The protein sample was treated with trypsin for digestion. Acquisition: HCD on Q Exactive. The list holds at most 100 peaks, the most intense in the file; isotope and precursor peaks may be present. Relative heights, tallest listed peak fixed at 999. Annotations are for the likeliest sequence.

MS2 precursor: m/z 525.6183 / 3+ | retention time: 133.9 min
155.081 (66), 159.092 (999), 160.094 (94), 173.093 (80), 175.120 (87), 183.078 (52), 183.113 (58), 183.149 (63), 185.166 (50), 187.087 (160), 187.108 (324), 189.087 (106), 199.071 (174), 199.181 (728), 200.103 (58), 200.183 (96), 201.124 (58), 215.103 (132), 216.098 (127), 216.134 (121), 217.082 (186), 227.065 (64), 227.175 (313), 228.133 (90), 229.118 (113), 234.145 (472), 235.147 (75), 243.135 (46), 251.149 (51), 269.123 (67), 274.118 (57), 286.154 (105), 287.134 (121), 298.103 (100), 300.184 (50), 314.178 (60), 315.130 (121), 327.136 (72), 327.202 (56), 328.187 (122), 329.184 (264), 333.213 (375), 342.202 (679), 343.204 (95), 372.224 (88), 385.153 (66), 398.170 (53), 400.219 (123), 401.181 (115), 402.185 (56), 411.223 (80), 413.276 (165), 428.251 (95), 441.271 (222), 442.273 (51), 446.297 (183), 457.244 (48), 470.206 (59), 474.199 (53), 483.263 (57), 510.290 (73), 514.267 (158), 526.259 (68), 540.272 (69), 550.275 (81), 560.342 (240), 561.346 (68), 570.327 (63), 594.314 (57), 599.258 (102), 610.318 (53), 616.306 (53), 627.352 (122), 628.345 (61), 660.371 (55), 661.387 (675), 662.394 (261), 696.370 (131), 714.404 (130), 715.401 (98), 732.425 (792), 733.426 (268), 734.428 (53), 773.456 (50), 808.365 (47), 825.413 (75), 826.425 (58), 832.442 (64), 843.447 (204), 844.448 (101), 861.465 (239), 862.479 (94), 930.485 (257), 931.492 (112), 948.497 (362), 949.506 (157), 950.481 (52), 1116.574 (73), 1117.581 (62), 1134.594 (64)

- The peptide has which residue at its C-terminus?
  K, lysine.

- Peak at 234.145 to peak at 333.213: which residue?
  Difference 99.068, in line with valine (V) (residue mass 99.068).

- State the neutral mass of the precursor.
  Applying (m/z − 1.00728) × 3 yields 1573.833 Da.

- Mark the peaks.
  234.145 -> y2 +SK | 333.213 -> y3 +V | 446.297 -> y4 +L | 560.342 -> y5 +N | 661.387 -> y6 +T | 732.425 -> y7 +A | 861.465 -> y8 +E | 948.497 -> y9 +S | 227.175 -> b2 +II | 342.202 -> b3 +D | 441.271 -> b4 +V | 627.352 -> b5 +W | 216.134 -> y2-H2O | 930.485 -> y9-H2O | 1116.574 -> y10-H2O | 696.370 -> b6-H2O | 825.413 -> b7-H2O | 199.181 -> a2 | 413.276 -> a4 | 155.081 -> int AT-H2O | 173.093 -> int AT | 187.108 -> int VS | 189.087 -> int SE-CO | 199.071 -> int SE-H2O | 201.124 -> int ID-CO | 215.103 -> int DV | 216.098 -> int TN | 217.082 -> int SE | 228.133 -> int NL | 229.118 -> int ID | 269.123 -> int ATN-H2O | 274.118 -> int WS | 286.154 -> int VW | 287.134 -> int ATN | 327.202 -> int NLV | 328.187 -> int IDV | 329.184 -> int TNL | 400.219 -> int ATNL | 401.181 -> int DVW | 428.251 -> int TNLV | 474.199 -> int WSEA | 514.267 -> int IDVW | 159.092 -> immonium W | 160.094 -> immonium W 13C | 200.183 -> a2 13C | 235.147 -> y2 13C | 343.204 -> b3 13C | 402.185 -> int DVW 13C | 442.273 -> b4 13C | 561.346 -> y5 13C | 662.394 -> y6 13C | 733.426 -> y7 13C | 734.428 -> y7 13C2 | 931.492 -> y9-H2O 13C | 949.506 -> y9 13C | 1117.581 -> y10-H2O 13C

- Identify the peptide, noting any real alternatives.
  IIDVWSEATNLVSK, 0.99

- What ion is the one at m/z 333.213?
  m/z 333.213 is due to y3, that is, the last 3 residues (VSK), charge 1+.

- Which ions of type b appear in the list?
  b2, b3, b4 and b5.